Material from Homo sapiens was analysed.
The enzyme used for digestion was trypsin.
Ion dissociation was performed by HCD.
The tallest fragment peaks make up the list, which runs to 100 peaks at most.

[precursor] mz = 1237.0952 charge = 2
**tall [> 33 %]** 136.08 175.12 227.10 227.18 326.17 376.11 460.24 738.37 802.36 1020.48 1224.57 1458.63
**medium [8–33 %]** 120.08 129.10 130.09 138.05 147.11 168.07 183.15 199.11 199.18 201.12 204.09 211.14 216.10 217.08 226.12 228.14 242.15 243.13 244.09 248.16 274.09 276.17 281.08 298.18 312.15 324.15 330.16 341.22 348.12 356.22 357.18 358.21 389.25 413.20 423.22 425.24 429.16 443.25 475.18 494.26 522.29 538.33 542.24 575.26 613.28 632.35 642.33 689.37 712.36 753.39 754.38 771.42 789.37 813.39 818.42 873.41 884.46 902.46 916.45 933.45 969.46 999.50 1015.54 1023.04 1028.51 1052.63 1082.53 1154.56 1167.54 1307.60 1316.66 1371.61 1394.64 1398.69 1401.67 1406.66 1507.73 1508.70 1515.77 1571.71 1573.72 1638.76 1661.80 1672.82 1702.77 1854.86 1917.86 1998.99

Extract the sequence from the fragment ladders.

With a charge of 2+, the precursor at m/z 1237.0952 amounts to 2472.176 Da as a neutral molecule.

Reading the y ions from the C-terminus, with water plus a proton (19.018) as the start:
y1 175.12: +156.10 = R
y2 276.17: +101.05 = T
y3 389.25: +113.08 = L/I
y5 632.35: +243.10 = perhaps D + Q, or E + N, or G + W (order unknown)
y6 689.37: +57.02 = G
y7 818.42: +129.05 = E
y8 933.45: +115.03 = D
y9 1020.48: +87.03 = S
y10 1167.54: +147.06 = F
y11 1224.57: +57.03 = G
y12 1371.61: +147.04 = M(+15.99)
y13 1458.63: +87.02 = S
y14 1571.71: +113.08 = L/I
y15 1702.77: +131.06 = M
y17 1917.86: +215.09 = perhaps N + T, or Q + S (order unknown)
The gap from the last y ion to the whole peptide (MH+) is 555.32, which corresponds to a gap of unknown composition

Start at 1.007 (a proton) and follow the b series from the N-terminus:
b2 227.18: +226.17 = possibly L/I + L/I
b3 356.22: +129.04 = E
b4 443.25: +87.03 = S
b 771.42: +328.17 = a gap of unknown composition
b 902.46: +131.04 = M
b 1015.54: +113.08 = L/I

Given the precursor mass, the b ion at 443.25 and the y ion at 1917.86 break bonds that are 113.08 apart: L/I

These singly charged ions give only part of the sequence: [226.17]ESL[215.09]MLSM[+15.9949]GFSDEG[243.10]LTR. Each L may be isoleucine.

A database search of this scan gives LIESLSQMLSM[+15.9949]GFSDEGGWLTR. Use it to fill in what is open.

LI accounts for the 226.17 gap (calc. 226.168).
SQ accounts for the 215.09 gap (calc. 215.091).
GW accounts for the 243.10 gap (calc. 243.101).
Peptide mass: 2472.166 Da (calculated).

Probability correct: 99%
Fragment assignments: 120.08: imm F; 175.12: y1; 199.18: a2; 227.18: b2; 244.09: int(EGG); 276.17: y2; 312.15: int(IES-H2O); 330.16: int(IES); 356.22: b3; 389.25: y3; 425.24: b4-H2O; 443.25: b4; 538.33: b5-H2O; 632.35: y5; 689.37: y6; 771.42: b7; 818.42: y7; 884.46: b8-H2O; 902.46: b8; 933.45: y8; 1015.54: b9; 1020.48: y9; 1167.54: y10; 1224.57: y11; 1307.60: y12-CH4SO; 1371.61: y12; 1394.64: y13-CH4SO; 1458.63: y13; 1571.71: y14; 1638.76: b15-NH3; 1702.77: y15; 1917.86: y17